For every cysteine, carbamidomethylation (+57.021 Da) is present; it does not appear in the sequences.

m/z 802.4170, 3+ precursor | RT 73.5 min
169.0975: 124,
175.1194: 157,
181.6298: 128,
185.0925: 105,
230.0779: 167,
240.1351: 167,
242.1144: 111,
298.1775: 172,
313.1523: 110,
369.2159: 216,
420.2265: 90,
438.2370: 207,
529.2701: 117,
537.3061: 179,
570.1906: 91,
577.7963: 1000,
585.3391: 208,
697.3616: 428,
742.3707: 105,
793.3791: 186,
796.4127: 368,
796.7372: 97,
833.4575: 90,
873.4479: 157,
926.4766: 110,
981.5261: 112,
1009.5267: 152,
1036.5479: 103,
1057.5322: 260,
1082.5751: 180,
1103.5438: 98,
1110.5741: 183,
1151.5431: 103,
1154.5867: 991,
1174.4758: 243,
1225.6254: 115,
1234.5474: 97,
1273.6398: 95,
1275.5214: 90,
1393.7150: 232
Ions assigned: 577.7963: y10²⁺, 1154.5867: y10, 697.3616: y13²⁺, 796.4127: y15²⁺, 1057.5322: y9, 1393.7150: y13, 369.2159: b4, 438.2370: b5-H2O, 537.3061: b6-H2O, 298.1775: b3, 240.1351: int(PAA), 175.1194: y1, 169.0975: int(PA), 529.2701: y9²⁺, 1225.6254: y11, 742.3707: y6, 185.0925: b2, 796.7372: precursor-NH3³⁺
Rank 1: SPLASVASTPTPAAPPAFHGMLER
Confidence: 90%
Also possible: none in contention
Modified residues: none | Theoretical neutral mass: 2404.2209 Da | Precursor error: +3.4 ppm | Measured neutral mass: 2404.229 Da | Residues whose order the peaks leave open: S1-P2, S5-T9, P10-T11, P12-A13, P16-F18, H19-E23

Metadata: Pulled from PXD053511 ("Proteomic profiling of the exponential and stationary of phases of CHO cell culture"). Sample: Cricetulus griseus. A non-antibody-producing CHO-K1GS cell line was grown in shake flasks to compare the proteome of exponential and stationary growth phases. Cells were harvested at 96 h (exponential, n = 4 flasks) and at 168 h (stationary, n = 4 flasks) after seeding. Sample details: strain: CHO-K1GS (non-antibody producing); material: cell pellet; medium: CD FortiCHO with 4 mM L-glutamine; treatment: cycloheximide before harvest; dose: 100 µg/ml for 5 min; time: 96 h (exponential phase). Proteins were digested with trypsin. The instrument was Orbitrap Eclipse, and the fragmentation method was HCD.